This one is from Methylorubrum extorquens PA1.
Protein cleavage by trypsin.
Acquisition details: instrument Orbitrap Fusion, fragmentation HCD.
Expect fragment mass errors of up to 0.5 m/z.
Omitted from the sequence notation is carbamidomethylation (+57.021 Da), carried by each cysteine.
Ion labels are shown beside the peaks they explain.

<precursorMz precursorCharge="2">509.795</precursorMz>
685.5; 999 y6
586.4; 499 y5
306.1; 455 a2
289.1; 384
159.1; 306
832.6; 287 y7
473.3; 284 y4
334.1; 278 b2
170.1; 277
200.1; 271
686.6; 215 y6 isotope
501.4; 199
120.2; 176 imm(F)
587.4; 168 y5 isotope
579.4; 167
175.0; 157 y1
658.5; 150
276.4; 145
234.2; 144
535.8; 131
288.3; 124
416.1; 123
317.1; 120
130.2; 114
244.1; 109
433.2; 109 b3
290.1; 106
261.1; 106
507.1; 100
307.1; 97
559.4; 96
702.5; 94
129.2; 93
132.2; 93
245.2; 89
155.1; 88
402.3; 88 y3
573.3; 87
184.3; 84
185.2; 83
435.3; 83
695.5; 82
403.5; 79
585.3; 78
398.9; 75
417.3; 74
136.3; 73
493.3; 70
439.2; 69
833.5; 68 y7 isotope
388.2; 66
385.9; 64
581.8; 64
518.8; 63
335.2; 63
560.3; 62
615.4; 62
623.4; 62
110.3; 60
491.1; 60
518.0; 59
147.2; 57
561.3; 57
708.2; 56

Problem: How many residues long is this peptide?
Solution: Residues: 8.

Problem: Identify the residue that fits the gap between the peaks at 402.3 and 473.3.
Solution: The spacing of 71.0 matches alanine (A), whose residue mass is 71.0.

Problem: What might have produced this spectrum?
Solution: WFVLAQVR
Confidence: 99%
Close rivals: n/a

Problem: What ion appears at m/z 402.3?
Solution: The ion y3 gives the peak at m/z 402.3; it corresponds to the last 3 residues (QVR), charge 1+.

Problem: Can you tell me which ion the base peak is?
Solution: The peak at m/z 685.5 comes from y6, that is, the last 6 residues (VLAQVR), charge 1+.

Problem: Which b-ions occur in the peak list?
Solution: b2 and b3.